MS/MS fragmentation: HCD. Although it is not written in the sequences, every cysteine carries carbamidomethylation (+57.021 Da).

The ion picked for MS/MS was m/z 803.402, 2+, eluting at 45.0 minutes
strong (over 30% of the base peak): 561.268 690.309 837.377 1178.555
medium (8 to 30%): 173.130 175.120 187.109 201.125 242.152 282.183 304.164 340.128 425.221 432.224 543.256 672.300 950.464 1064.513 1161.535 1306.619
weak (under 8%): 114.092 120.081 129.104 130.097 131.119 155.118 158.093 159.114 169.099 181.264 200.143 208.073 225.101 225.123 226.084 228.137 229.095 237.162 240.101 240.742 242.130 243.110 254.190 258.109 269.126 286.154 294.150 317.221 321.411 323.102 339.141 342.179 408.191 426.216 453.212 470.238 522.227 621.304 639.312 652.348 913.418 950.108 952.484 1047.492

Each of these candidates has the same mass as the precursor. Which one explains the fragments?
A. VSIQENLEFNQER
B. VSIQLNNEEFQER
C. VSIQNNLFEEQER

The answer is C.

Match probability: 0.99
Ions assigned:
m/z 120.081: immonium F
m/z 158.093: y1-NH3
m/z 159.114: a2
m/z 169.099: b2-H2O
m/z 173.130: internal SI-CO
m/z 175.120: y1
m/z 187.109: b2
m/z 200.143: internal NL-CO
m/z 201.125: internal SI
m/z 228.137: internal NL
m/z 229.095: internal NN
m/z 240.101: internal EQ-H2O
m/z 242.152: internal IQ
m/z 243.110: internal QN
m/z 258.109: internal EQ
m/z 282.183: b3-H2O
m/z 286.154: y2-H2O
m/z 304.164: y2
m/z 342.179: internal NNL
m/z 432.224: y3
m/z 470.238: internal IQNN
m/z 543.256: y4-H2O
m/z 561.268: y4
m/z 639.312: b6-NH3
m/z 672.300: y5-H2O
m/z 690.309: y5
m/z 837.377: y6
m/z 950.464: y7
m/z 1047.492: y8-NH3
m/z 1064.513: y8
m/z 1161.535: y9-NH3
m/z 1178.555: y9
m/z 1306.619: y10